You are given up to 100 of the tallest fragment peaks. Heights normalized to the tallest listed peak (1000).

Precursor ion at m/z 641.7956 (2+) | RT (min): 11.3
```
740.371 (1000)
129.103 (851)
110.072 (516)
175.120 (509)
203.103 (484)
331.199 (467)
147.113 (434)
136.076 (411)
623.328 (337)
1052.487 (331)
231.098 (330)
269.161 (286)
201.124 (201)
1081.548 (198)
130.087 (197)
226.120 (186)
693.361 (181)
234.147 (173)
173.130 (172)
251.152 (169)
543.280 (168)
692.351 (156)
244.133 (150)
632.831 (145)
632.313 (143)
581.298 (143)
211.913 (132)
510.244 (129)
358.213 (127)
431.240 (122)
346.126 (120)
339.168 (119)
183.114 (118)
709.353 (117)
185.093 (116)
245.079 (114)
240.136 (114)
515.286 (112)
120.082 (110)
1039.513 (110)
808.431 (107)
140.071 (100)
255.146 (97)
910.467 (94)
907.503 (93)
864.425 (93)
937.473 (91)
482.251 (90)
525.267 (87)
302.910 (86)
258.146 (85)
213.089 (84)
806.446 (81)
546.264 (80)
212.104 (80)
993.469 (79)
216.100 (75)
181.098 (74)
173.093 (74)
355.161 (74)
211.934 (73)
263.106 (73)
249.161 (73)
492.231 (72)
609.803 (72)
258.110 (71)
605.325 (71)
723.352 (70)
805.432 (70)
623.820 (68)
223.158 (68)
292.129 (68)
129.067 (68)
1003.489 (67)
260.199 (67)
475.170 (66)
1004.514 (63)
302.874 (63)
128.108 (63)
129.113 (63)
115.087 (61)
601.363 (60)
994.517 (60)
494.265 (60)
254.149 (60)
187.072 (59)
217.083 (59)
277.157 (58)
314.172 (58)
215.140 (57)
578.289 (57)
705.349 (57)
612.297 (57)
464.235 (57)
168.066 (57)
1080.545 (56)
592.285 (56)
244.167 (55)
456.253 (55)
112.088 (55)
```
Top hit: TEDEVQSYPSK
Confidence in the match: 0.99
Chemical formula: C54H83N13O23
Monoisotopic mass: 1281.5725 Da
Taxon: Homo sapiens
Neutral mass: 1281.577 Da
Residues the ladder does not order: T1-E2
Assignments:
- y1-18, 129.103
- y1-17, 130.087
- Imm-Y, 136.076
- y1, 147.113
- a2, 203.103
- b2-18, 213.089
- b2, 231.098
- y2, 234.147
- y3-17, 314.172
- y3, 331.199
- b3, 346.126
- b4, 475.170
- y4, 494.265
- y5, 581.298
- y6, 709.353
- y7, 808.431
- y8, 937.473
- y9, 1052.487

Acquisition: Species: Homo sapiens. The peptides result from digestion with trypsin. Mass spectrometer: Orbitrap Fusion Lumos.